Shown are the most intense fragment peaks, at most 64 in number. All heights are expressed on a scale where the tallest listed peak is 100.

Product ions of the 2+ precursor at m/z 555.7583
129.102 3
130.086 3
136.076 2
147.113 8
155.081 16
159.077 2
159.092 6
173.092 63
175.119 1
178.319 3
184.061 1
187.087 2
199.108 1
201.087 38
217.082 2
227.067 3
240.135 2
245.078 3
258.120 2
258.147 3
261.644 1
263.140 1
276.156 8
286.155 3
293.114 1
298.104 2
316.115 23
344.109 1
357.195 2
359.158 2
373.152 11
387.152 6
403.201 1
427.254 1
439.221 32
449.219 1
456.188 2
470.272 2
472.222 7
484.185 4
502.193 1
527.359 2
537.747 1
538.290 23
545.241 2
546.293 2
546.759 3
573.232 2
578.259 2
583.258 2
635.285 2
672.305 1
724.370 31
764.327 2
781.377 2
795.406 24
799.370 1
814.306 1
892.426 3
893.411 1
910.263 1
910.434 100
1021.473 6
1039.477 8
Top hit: AQ[Deamidated]DAWVYEK (confidence 98%)
Precursor error: -0.8 ppm
Intensity explained: 88%
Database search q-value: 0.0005
Protein: Nucleoside diphosphate kinase (FGENESH: predicted gene_7.522, A0A0K3CM94)
Protein positions: 141-149
Organism: Rhodotorula toruloides
Neutral mass: 1109.502 Da
Peak labels:
  129.102 y1-18
  130.086 y1-17
  136.076 Imm-Y
  147.113 y1
  159.092 Imm-W
  173.092 a2
  184.061 b2-17
  201.087 b2
  217.082 int Q[Deamidated]D-28
  245.078 int Q[Deamidated]D
  258.147 y2-18
  263.140 int VY
  276.156 y2
  286.155 int WV
  293.114 int YE
  298.104 b3-18
  316.115 b3
  357.195 int AWV
  359.158 a4
  373.152 int DAW
  387.152 b4
  439.221 y3
  449.219 int WVY
  472.222 int DAWV
  502.193 int Q[Deamidated]DAW
  538.290 y4
  545.241 a5
  546.759 precursor-18^2+
  573.232 b5
  578.259 int WVYE
  672.305 b6
  724.370 y5
  795.406 y6
  892.426 y7-18
  893.411 y7-17
  910.434 y7
  1021.473 y8-18
  1039.477 y8

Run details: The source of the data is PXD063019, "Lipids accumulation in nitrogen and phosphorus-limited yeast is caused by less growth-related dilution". Organisms in this study: Yarrowia lipolytica and Rhodotorula toruloides. Sample conditions: strain: IFO0880; material: cells; method: label-free data-dependent acquisition, Orbitrap Fusion Lumos. The enzyme used for digestion was trypsin. Peptides were fragmented with HCD.